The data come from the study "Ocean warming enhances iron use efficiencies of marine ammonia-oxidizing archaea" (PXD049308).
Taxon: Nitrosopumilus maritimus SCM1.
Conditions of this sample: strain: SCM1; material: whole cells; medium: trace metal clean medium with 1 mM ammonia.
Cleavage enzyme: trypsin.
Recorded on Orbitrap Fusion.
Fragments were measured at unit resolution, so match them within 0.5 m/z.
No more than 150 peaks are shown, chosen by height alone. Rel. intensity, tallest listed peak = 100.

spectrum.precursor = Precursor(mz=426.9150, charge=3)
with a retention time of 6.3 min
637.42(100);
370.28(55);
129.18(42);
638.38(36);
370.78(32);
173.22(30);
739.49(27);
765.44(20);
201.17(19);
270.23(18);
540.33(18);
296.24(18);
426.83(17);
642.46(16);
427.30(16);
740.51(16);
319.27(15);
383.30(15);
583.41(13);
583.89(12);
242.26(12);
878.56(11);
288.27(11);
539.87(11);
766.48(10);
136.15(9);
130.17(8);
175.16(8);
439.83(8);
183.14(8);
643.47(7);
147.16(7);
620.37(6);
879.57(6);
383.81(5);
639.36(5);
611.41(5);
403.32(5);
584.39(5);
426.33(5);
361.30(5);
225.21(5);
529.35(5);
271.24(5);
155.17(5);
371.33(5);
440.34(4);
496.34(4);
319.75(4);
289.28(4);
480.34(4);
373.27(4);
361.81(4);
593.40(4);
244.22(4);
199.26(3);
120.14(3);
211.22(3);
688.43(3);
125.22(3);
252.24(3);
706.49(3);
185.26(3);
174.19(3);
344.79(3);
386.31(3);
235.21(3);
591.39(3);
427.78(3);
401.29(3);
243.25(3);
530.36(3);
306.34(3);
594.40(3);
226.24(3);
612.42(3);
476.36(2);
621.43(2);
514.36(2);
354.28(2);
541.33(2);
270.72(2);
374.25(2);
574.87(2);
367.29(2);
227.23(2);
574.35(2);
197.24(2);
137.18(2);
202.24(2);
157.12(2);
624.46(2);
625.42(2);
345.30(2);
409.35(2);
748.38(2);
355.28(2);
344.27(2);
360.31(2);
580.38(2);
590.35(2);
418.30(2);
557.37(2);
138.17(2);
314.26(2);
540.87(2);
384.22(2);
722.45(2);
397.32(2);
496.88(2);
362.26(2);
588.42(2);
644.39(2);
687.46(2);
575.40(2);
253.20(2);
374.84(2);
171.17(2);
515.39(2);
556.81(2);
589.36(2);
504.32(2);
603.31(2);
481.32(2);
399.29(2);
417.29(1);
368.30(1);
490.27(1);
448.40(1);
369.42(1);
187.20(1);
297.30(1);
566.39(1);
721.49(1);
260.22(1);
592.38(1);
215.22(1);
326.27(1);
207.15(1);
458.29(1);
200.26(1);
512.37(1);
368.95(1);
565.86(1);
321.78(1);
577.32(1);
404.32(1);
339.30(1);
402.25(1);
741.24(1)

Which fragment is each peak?
mz,ion
173.22,a2
175.16,y1
183.14,b2-18
201.17,b2
270.23,b3-18
288.27,b3
319.27,y5^2+
370.28,b7^2+
383.30,y6^2+ or b4-18
401.29,b4
403.32,y3
404.32,y3 13C
439.83,y7^2+
514.36,b5
539.87,y9^2+
540.33,y4
583.41,y10^2+
637.42,y5
638.38,y5 13C
642.46,b6
643.47,b6 13C
739.49,b7
740.51,b7 13C
765.44,y6
766.48,y6 13C
878.56,y7
879.57,y7 13C

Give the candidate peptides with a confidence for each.
LSSIIKPHNNR
Confidence: 99%